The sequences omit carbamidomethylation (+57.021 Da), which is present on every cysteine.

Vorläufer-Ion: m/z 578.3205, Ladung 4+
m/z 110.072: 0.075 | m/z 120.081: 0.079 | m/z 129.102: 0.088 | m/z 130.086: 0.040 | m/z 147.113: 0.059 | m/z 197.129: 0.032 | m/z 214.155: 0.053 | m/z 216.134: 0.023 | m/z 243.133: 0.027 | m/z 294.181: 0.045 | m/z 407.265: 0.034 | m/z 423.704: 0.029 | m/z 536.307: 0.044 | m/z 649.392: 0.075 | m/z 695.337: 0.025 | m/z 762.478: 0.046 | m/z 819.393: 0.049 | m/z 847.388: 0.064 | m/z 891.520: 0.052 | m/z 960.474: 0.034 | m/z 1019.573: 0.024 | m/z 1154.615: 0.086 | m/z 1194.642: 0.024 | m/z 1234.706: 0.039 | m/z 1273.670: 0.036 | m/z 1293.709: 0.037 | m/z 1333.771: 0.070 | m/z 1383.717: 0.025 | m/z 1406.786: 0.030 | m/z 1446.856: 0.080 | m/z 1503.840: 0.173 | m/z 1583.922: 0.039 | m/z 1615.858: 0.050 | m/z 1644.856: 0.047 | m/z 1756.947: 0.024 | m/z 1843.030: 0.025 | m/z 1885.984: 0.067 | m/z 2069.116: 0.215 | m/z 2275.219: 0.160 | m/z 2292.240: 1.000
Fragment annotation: 2069.116 y17, 129.102 y1-H2O, 1446.856 y12, 120.081 F immonium, 110.072 H immonium, 649.392 y5, 1333.771 y11, 1885.984 b16-H2O, 847.388 b7-NH3, 147.113 y1, 214.155 a2, 891.520 y7, 1644.856 b14-NH3, 762.478 y6, 294.181 y2, 536.307 y4, 130.086 y1-NH3, 1583.922 y13, 1234.706 y10, 1273.670 b11-H2O, 960.474 b8-NH3, 407.265 y3, 423.704 b7-H2O 2+, 243.133 int EL, 1756.947 b15-H2O, 1019.573 y8, 216.134 int SK
Peptide: QIHNFSHLVSKQELLELFK - 99%
Mods: none; Molecular formula: C107H168N28O29; Calculated monoisotopic mass: 2309.2532 Da; Intensity explained: 47%; Protein: Large subunit GTPase 1 homolog (LSG1, Q9H089); Location: 356-374; Species: Homo sapiens; Neutral mass: 2309.253 Da; Stretches of unproven order: Q1-I2, H3-S6, S10-K11

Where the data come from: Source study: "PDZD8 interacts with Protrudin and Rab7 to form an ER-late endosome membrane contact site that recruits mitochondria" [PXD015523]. The specimen is from Homo sapiens. The sample: strain: HCT116; material: cells; treatment: DSP crosslinking; extract: immunoprecipitation, on-bead tryptic digest. Proteins were digested with trypsin. Data acquired on Q Exactive Plus. Peaks come from MaxQuant's processed lists, in which most multiply charged fragments are given as 1+.